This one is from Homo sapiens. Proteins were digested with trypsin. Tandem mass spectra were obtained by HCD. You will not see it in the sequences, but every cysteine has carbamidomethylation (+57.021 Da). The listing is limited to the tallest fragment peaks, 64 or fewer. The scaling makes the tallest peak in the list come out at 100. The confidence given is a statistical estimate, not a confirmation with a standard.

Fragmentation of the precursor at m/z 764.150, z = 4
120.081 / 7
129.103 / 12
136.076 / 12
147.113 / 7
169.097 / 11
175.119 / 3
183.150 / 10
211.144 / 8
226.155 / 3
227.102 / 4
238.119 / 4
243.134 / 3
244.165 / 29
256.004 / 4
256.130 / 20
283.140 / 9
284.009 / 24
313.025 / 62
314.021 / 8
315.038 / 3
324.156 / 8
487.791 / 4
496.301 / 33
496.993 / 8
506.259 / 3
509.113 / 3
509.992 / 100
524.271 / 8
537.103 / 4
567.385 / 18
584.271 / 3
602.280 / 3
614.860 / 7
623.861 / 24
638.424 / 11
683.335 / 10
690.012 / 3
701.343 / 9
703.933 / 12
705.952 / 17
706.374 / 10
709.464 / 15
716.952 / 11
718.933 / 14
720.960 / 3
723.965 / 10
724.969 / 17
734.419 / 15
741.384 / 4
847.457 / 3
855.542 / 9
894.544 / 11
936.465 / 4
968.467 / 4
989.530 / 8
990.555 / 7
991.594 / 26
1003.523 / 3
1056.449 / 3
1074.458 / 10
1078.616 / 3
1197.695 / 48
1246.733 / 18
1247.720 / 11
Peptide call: VSASAEGVQ(deam)EDPPELSPIPASPGQAAPLLPK
How sure: favoured
Also possible: VSASAEGVQEDPPELSPIPASPGQAAPLLPK at M+1 [outside chance]
The 1 Da shift has two readings: isotope or deamidation.
Source protein: NUAK family SNF1-like kinase 2 (NUAK2, Q9H093)
Residues: 415-445
Protein's organism: Homo sapiens
Peak labels, assuming the first: y1-18 (129.103), y1 (147.113), b2-18 (169.097), y2-18 (226.155), int(PAS-18) (238.119), y2 (244.165), int(PAS) (256.130), int(PGQ) (283.140), int(PPE) (324.156), y10-17^2 (487.791), y10^2 (496.301), int(PPELS) (524.271), y5 (567.385), b7-18 (584.271), b7 (602.280), y13-18^2 (614.860), y13^2 (623.861), y6 (638.424), b8-18 (683.335), b8 (701.343), y7 (709.464), y9 (894.544), y20^2 (990.555), y10 (991.594), b11-18 (1056.449), b11 (1074.458), y11 (1078.616), y13 (1246.733)